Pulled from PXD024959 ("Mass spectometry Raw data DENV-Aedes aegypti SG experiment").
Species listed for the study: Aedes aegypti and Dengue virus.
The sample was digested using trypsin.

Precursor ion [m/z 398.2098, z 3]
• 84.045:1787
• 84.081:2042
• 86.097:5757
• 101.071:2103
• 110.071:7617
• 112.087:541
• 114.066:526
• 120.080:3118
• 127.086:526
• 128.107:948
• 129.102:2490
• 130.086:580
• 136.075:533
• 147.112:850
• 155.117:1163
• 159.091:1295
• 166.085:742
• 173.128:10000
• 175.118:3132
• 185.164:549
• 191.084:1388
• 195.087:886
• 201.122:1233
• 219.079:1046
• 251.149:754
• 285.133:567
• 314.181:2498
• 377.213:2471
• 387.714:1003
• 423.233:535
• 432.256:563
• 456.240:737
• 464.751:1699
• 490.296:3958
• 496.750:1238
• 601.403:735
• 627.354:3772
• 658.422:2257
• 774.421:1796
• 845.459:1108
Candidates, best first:
1. TVM[Oxidation]AFHLTTR (firm, 99%)
PTMs: oxidation on M3; Theoretical neutral mass: 1191.6070 Da; Precursor mass error: +0.5 ppm; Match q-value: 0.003; Specificity: one end was not made by the enzyme; Order not shown by the fragments: T1-V2
Identified fragments: imm(L/I) = 86.097, imm(H) = 110.071, imm(R-NH3) = 112.087, imm(F) = 120.080, a2 = 173.128, y1 = 175.118, internal M[Oxidation]A-CO = 191.084, b2 = 201.122, internal M[Oxidation]A = 219.079, internal HL = 251.149, internal FH = 285.133, y5^2 = 314.181, y3 = 377.213, y6^2 = 387.714, y7^2 = 423.233, y8-CH4SO^2 = 464.751, y4 = 490.296, y8^2 = 496.750, y5 = 627.354, y6 = 774.421, y7 = 845.459